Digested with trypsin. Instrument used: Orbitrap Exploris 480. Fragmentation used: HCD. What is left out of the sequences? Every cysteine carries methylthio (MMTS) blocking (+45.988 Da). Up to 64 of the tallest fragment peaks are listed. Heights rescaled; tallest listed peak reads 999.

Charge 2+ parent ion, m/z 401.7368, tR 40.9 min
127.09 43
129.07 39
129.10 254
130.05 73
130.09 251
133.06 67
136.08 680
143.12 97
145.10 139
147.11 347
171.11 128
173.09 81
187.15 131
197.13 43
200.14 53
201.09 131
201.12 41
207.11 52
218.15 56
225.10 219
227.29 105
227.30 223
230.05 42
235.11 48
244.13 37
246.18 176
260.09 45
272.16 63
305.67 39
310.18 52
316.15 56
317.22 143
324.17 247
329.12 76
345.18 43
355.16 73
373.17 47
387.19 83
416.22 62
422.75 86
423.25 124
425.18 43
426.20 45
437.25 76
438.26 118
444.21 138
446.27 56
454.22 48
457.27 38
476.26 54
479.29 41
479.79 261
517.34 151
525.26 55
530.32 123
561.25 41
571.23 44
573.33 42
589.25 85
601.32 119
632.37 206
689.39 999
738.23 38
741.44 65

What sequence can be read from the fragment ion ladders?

With m/z 401.7368 and charge 2+, the precursor has a neutral mass of 801.459 Da.

The y-ion series, read from the C-terminus, with a start of 19.018 (water plus a proton):
y1 147.11: +128.09 = K
y2 246.18: +99.07 = V
y3 317.22: +71.04 = A
y5 517.34: +200.12 = a gap, perhaps L/I + S, or T + V
y6 632.37: +115.03 = D
y7 689.39: +57.02 = G
What is left from the last y ion to MH+: 113.08 = L/I

b ions in order from the N-terminus, measured from a proton (1.007):
b2 171.11: +170.10 = a gap, perhaps A + V, or G + L/I
b4 373.17: +202.06 = a gap, perhaps A + M, or D + S

Across the two ladders, b 373.17 to the complement of y 517.34: 87.04 = S
Across the two ladders, b 373.17 to the complement of y 317.22: 113.08 = L/I

Sequence matched: LGDSIAVK (theoretical mass 801.460 Da). The masses do not tell L from I, so that choice is not read from the ladders.

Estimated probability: 99%
Assigned peaks:
| m/z | ion |
|---|---|
| 129.10 | y1-H2O |
| 130.09 | y1-NH3 |
| 143.12 | a2 |
| 147.11 | y1 |
| 171.11 | b2 |
| 246.18 | y2 |
| 260.09 | int GDS |
| 272.16 | int SIA |
| 316.15 | int DSI |
| 317.22 | y3 |
| 345.18 | a4 |
| 355.16 | b4-H2O |
| 373.17 | b4 |
| 387.19 | int DSIA |
| 517.34 | y5 |
| 632.37 | y6 |
| 689.39 | y7 |